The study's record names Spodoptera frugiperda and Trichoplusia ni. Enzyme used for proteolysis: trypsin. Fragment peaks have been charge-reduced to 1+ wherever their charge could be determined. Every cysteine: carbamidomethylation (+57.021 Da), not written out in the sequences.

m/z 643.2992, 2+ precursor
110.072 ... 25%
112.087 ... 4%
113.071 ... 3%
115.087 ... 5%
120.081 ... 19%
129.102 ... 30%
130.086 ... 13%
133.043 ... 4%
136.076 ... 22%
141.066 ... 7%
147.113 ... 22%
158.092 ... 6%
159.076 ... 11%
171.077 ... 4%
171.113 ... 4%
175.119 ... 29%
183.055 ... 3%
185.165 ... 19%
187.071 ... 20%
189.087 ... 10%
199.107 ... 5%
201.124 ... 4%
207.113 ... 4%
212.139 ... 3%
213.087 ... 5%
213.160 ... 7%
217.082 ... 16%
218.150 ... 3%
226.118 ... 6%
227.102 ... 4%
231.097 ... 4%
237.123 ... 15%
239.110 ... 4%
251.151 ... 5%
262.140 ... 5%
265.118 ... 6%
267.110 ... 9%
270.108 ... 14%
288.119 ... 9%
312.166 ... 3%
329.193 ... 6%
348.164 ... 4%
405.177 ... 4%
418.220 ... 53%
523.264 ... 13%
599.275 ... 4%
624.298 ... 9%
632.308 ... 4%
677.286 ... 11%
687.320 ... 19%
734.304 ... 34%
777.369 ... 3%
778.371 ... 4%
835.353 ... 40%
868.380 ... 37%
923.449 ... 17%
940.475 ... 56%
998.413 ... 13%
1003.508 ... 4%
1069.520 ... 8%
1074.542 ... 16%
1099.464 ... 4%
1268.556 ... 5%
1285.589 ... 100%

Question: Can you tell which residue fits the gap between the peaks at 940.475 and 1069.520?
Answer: Observed difference: 129.045. Matching residue: glutamate (E). Residue mass: 129.043.

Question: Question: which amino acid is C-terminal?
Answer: R, arginine.

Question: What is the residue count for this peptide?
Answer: Peptide length = 11 residues.

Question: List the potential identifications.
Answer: SEEPRPGDWGR
Estimated confidence: 99%

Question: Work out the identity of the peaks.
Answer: imm(R-NH3) 112.087, y1-NH3 158.092, y1 175.119, a2 189.087, b2 217.082, internal PGD 270.108, y3 418.220, internal PRPGD 523.264, b5 599.275, y6 687.320, b8 868.380, y8-NH3 923.449, y8 940.475, y9 1069.520, parent 1285.589

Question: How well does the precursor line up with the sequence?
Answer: The calculated m/z equals 643.2996; accordingly, the error equals -0.7 ppm.

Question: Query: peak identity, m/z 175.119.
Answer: At m/z 175.119 the ion is y1, which denotes the last residue (R), charge 1+.

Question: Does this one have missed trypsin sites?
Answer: None present.

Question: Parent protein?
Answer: Eukaryotic translation initiation factor 4H isoform X1 (LOC118274793, A0A9R0DCT1, Spodoptera frugiperda), residues 214 to 224.